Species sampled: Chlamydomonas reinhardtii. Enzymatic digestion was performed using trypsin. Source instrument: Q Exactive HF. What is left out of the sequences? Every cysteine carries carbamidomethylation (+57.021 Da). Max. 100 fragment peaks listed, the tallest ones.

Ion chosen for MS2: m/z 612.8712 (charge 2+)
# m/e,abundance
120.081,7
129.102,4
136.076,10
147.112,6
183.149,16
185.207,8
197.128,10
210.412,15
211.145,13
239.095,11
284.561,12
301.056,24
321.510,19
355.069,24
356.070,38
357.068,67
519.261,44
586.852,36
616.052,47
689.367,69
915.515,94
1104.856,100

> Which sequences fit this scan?
VPLILGIWGEK, 99%

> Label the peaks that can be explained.
y8 915.515; y6 689.367; y4 519.261; b2 197.128; y1 147.112; y1-H2O 129.102

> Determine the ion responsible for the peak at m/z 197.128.
Assignment for m/z 197.128: b2, i.e. the first 2 residues (VP), charge 1+.